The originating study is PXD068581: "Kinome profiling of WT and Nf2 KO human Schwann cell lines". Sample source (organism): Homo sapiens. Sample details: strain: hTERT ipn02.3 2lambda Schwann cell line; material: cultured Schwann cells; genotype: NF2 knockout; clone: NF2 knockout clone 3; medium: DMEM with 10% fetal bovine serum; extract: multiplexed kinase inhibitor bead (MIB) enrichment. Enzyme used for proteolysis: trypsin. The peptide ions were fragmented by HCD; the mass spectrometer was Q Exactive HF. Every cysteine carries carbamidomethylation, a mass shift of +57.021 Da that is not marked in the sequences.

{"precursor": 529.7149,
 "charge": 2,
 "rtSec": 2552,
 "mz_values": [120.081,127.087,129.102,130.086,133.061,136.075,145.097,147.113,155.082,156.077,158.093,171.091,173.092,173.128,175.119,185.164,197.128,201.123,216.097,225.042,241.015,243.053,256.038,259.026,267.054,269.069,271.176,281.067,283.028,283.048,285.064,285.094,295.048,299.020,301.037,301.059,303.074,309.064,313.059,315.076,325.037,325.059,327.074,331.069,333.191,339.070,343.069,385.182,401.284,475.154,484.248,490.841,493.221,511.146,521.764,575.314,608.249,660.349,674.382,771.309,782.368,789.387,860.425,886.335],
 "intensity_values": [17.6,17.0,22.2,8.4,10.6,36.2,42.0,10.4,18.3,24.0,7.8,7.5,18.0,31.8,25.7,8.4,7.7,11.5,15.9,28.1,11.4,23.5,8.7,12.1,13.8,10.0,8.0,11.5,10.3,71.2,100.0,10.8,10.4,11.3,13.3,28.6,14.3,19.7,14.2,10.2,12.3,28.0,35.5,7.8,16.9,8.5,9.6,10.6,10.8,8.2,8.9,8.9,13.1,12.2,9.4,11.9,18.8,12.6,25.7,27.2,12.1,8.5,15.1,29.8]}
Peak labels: 147.113 y1 +K; 333.191 y2 +W; 493.221 y3 +C; 608.249 y4 +D; 771.309 y5 +Y; 886.335 y6 +D; 173.092 b2 +AT; 129.102 y1-18; 130.086 y1-17; 155.082 b2-18; 145.097 a2; 136.075 immonium Y
Proposed peptides: {"ATDYDCWK": "99%"}
Elemental formula: C46H63N11O16S
Calculated monoisotopic mass: 1057.4175 Da
Explained intensity: 23%
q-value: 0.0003
Protein's organism: Homo sapiens
Observed mass: 1057.415 Da